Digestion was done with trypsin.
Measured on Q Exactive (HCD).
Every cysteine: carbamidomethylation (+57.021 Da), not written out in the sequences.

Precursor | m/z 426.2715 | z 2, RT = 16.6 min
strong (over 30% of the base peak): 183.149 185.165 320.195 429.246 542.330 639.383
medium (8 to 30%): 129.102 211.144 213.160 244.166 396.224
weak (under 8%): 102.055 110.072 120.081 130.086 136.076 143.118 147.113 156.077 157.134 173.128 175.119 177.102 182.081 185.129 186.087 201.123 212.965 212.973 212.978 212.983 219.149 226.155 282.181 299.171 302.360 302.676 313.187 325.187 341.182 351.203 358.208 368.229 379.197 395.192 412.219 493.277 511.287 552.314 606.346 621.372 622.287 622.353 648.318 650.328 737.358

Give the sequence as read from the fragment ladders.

From precursor m/z 426.2715 and charge 2+, the neutral mass comes to 850.528 Da.

Start at 19.018 (water plus a proton) and follow the y series from the C-terminus:
y1 147.113: +128.095 = K
y2 244.166: +97.053 = P
y3 358.208: +114.042 = N
y4 429.246: +71.038 = A
y5 542.330: +113.084 = L/I
y6 639.383: +97.053 = P
The whole peptide (MH+) lies 212.15 above the last y ion, matching possibly L/I + V

Putting the steps together: [gap 212.15]PLANPK. This is not a full sequence. Any L could be I.

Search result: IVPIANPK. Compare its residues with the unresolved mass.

IV weighs 212.152, for the gap of 212.15.
Whole peptide: calculated 850.528 Da, measured 850.528.

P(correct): 99%
Matched peaks: 129.10 y1-H2O; 130.09 y1-NH3; 147.11 y1; 157.13 int. IA-CO; 183.15 int. PI-CO; 185.13 int. IA; 185.17 a2; 186.09 int. AN; 211.14 int. PI; 213.16 b2; 226.16 y2-H2O; 244.17 y2; 282.18 int. PIA; 299.17 int. IAN; 320.20 y6++; 341.18 y3-NH3; 358.21 y3; 396.22 int. PIAN; 412.22 y4-NH3; 429.25 y4; 493.28 int. PIANP; 542.33 y5; 622.35 y6-NH3; 639.38 y6